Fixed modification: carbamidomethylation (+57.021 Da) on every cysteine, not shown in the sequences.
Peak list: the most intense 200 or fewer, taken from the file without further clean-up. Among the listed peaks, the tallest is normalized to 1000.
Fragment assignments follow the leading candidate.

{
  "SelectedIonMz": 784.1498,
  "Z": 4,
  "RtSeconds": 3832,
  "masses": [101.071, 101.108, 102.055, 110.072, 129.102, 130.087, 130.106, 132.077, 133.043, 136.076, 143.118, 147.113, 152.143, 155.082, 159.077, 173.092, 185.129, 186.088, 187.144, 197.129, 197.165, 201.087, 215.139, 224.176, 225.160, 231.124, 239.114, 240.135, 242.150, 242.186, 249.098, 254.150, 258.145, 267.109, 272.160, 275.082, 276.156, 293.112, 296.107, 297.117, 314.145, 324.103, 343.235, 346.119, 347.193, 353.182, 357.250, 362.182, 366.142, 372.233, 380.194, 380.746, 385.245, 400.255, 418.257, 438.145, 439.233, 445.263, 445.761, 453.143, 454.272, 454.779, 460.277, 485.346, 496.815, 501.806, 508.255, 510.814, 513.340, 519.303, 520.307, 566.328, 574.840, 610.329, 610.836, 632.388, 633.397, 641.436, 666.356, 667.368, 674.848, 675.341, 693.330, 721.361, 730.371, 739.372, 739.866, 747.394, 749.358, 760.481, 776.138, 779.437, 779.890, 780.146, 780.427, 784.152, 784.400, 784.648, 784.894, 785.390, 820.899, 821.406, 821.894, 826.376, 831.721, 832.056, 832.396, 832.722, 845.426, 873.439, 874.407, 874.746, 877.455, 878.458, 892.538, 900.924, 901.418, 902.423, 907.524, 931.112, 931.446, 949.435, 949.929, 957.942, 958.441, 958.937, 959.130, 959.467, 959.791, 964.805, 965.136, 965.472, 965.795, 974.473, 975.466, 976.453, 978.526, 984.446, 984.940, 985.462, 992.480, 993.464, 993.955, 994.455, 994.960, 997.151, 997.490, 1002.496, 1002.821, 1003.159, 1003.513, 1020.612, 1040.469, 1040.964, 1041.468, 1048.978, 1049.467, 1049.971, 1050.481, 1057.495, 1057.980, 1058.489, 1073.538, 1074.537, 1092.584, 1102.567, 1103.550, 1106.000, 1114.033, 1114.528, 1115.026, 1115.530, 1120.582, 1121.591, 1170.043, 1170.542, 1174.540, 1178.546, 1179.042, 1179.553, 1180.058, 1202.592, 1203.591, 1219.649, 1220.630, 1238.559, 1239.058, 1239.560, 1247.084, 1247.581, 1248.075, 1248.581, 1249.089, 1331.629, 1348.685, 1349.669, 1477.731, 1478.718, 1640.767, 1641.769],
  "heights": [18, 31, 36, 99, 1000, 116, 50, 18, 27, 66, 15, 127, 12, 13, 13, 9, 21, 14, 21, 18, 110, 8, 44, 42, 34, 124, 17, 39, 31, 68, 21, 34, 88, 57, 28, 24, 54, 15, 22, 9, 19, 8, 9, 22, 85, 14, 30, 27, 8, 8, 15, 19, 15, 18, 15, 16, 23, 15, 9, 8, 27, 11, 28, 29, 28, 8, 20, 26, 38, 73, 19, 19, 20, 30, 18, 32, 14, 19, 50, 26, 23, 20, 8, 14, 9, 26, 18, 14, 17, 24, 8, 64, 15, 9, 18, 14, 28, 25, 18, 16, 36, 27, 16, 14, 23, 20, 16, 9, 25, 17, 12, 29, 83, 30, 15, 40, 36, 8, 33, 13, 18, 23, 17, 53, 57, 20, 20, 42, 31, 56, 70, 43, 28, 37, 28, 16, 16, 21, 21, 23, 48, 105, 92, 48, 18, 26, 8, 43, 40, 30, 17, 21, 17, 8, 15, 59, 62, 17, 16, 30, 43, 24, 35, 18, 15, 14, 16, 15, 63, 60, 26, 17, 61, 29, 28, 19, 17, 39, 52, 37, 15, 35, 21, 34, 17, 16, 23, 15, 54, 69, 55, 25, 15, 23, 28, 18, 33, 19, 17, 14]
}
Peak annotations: {"147.11": "y_1", "276.16": "y_2", "347.19": "y_3", "460.28": "y_4", "721.36": "y_6", "877.46": "y_7", "439.23": "y_7 2+", "992.48": "y_8", "1120.58": "y_9", "1219.65": "y_10", "610.33": "y_10 2+", "1348.69": "y_11", "674.85": "y_11 2+", "1477.73": "y_12", "739.37": "y_12 2+", "820.90": "y_13 2+", "900.92": "y_14 2+", "957.94": "y_15 2+", "993.46": "y_16 2+", "1057.50": "y_17 2+", "1114.03": "y_18 2+", "1178.55": "y_19 2+", "1247.08": "y_20 2+", "831.72": "y_20 3+", "874.41": "y_21 3+", "931.11": "y_23 3+", "964.81": "y_24 3+", "1002.50": "y_25 3+", "242.19": "b_2", "343.24": "b_3", "400.26": "b_4", "513.34": "b_5", "641.44": "b_6", "907.52": "b_8", "454.27": "b_8 2+", "1020.61": "b_9", "510.81": "b_9 2+", "574.84": "b_10 2+", "445.26": "b_12 3+", "747.39": "b_13 2+", "129.10": "y_1-H2O", "130.09": "y_1-NH3", "258.15": "y_2-H2O", "272.16": "y_5-H2O 2+", "974.47": "y_8-H2O", "1102.57": "y_9-H2O", "1103.55": "y_9-NH3", "730.37": "y_12-H2O 2+", "949.44": "y_15-NH3 2+", "984.45": "y_16-H2O 2+", "1048.98": "y_17-NH3 2+", "1170.04": "y_19-NH3 2+", "1238.56": "y_20-NH3 2+", "224.18": "b_2-H2O", "225.16": "b_2-NH3", "760.48": "b_7-H2O", "380.75": "b_7-H2O 2+", "501.81": "b_9-H2O 2+", "566.33": "b_10-NH3 2+", "101.11": "a_1", "485.35": "a_5", "779.89": "p-NH3 4+", "784.15": "p 4+", "159.08": "internal-TG", "173.09": "internal-AE-CO", "185.13": "internal-LA", "186.09": "internal-AN", "187.14": "internal-LT-CO", "197.13": "internal-LT-H2O", "201.09": "internal-AE", "215.14": "internal-LT", "239.11": "internal-HE-CO", "242.15": "internal-LQ", "249.10": "internal-HE-H2O", "267.11": "internal-HE", "275.08": "internal-NC", "293.11": "internal-YE", "296.11": "internal-CY-CO", "314.15": "internal-QAN", "324.10": "internal-CY", "346.12": "internal-ANC", "362.18": "internal-HEL-H2O", "380.19": "internal-HEL", "385.25": "internal-LTGI", "438.15": "internal-NCY", "453.14": "internal-CYE", "508.26": "internal-HELQ", "101.07": "imm Q", "102.06": "imm E", "110.07": "imm H", "133.04": "imm C(cam)", "136.08": "imm Y", "130.11": "y_1-H2O iso1", "454.78": "b_8 2+ iso1", "780.15": "p-NH3 4+ iso1", "784.40": "p 4+ iso1", "784.65": "p 4+ iso2", "784.89": "p 4+ iso3", "821.41": "y_13 2+ iso1", "832.06": "y_20 3+ iso1", "832.40": "y_20 3+ iso2", "874.75": "y_21 3+ iso1", "878.46": "y_7 iso1", "901.42": "y_14 2+ iso1", "931.45": "y_23 3+ iso1", "949.93": "y_15-NH3 2+ iso1", "958.44": "y_15 2+ iso1", "958.94": "y_15 2+ iso2", "965.14": "y_24 3+ iso1", "965.47": "y_24 3+ iso2", "984.94": "y_16-H2O 2+ iso1", "1114.53": "y_18 2+ iso1", "1115.03": "y_18 2+ iso2", "1115.53": "y_18 2+ iso3", "1121.59": "y_9 iso1", "1170.54": "y_19-NH3 2+ iso1", "1179.04": "y_19 2+ iso1", "1179.55": "y_19 2+ iso2", "1180.06": "y_19 2+ iso3", "1239.06": "y_20-NH3 2+ iso1", "1239.56": "y_20-NH3 2+ iso2", "1247.58": "y_20 2+ iso1", "1248.08": "y_20 2+ iso2", "1248.58": "y_20 2+ iso3"}
Top hit: KLTGIKHELQANCYEEVKDRCTLAEK [firm, 99%]
PTMs: only the fixed ones
Elemental formula: C133H221N39O44S2
Precursor mass error: +0.2 ppm
Share of listed intensity explained: 72%
From protein: Cofilin-1 (CFL1, P23528)
Residues: 127-152
Precursor neutral mass: 3132.570 Da
Stretches of unproven order: C21-T22

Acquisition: Species: Homo sapiens. Sample conditions: material: peripheral blood mononuclear cells; treatment: inflammatory stimulation; extract: cytoplasmic protein fraction; method: Q Exactive, shotgun LC-MS/MS. The digestion used trypsin. Precursors were fragmented using HCD.